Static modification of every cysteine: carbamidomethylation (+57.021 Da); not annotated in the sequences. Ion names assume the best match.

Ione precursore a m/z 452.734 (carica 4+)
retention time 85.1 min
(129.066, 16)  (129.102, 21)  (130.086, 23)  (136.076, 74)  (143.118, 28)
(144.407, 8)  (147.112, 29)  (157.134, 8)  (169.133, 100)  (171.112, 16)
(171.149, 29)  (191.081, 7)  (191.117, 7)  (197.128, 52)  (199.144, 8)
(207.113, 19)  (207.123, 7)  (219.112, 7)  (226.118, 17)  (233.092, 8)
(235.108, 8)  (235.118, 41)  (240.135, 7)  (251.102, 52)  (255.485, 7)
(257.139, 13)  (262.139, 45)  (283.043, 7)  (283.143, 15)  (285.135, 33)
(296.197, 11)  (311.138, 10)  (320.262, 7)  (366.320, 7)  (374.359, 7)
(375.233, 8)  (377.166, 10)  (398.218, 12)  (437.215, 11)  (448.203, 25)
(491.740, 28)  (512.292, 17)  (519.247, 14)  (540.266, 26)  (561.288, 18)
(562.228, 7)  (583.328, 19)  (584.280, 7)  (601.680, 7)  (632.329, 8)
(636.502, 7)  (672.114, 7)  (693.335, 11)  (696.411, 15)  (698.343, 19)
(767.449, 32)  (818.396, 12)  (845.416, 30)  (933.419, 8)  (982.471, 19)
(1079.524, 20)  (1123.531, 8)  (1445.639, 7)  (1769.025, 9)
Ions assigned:
129.066,b2
129.102,y1-H2O
130.086,y1-NH3
147.112,y1
226.118,b3
262.139,y2
296.197,PVV internal
377.166,y3
398.218,FHL internal
437.215,HLAD internal
448.203,y4
491.740,y8(2+)
519.247,PHFH internal
540.266,y9(2+)
561.288,y5
632.329,PHFHL internal
698.343,y6
845.416,y7
982.471,y8
1079.524,y9
Possible peptides:
1) GAPVVASFPHFHLADDK - confident
Monoisotopic mass: 1806.9053 Da
Matched intensity: 34%
Bonds covered: 11 of 16
Precursor neutral mass: 1806.907 Da
Order taken from the database: G1-A2, V4-F8

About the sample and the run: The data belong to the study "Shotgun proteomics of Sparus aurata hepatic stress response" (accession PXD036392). Source organism: Sparus aurata. Label-free shotgun proteomics of gilthead seabream liver to characterise the hepatic stress response. Three separate trials (overcrowding, repeated net handling with air exposure, and hypoxia) each compared a control group with a challenged group in triplicate tanks, with two fish sampled per tank. Conditions of this sample: material: liver; trial: overcrowding; time: 54 days. Proteolytic enzyme: trypsin. The instrument used was Q Exactive.